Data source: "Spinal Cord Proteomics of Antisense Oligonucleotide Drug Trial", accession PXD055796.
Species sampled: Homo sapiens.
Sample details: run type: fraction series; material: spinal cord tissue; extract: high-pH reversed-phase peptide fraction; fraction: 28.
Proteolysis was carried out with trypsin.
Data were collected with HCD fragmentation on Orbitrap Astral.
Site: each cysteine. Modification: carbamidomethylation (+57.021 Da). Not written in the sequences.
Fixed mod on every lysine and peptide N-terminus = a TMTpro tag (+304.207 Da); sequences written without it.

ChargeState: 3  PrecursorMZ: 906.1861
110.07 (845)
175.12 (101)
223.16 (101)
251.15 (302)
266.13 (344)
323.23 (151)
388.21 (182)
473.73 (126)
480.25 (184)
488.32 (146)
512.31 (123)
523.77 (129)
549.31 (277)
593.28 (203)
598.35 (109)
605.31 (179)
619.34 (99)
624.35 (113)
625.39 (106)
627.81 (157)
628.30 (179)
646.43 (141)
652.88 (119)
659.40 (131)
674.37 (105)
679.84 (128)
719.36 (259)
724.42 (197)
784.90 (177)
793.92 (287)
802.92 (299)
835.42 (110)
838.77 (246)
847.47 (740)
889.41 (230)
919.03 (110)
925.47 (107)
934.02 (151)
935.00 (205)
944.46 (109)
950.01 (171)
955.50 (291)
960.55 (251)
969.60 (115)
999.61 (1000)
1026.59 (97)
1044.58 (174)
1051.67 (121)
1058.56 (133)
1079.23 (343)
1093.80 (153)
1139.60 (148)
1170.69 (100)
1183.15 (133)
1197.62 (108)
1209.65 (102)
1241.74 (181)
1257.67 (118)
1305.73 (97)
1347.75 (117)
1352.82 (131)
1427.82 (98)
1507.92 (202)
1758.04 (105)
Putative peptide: QWLDLHLHQEIPTSLLILSR
Confidence: 0.99
Monoisotopic mass: 2715.5397 Da; Error: -1.2 ppm; Cleavages seen: 11 of 19; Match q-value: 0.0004; Taxon: Homo sapiens; Neutral mass: 2715.536 Da; Stretches of unproven order: Q1-W2, L3-D4, L7-H8, P12-L15, I17-S19
Assigned peaks: 175.12 = y1, 488.32 = y4, 999.61 = y9, 1241.74 = y11, 619.34 = b2, 847.47 = b4, 960.55 = b5, 549.31 = b6 2+, 1347.75 = b8, 674.37 = b8 2+, 802.92 = b10 2+, 1058.56 = b15 2+, 793.92 = b10-H2O 2+, 950.01 = b13-NH3 2+, 388.21 = internal HLH, 512.31 = internal PTSLL, 625.39 = internal PTSLLI, 110.07 = imm. H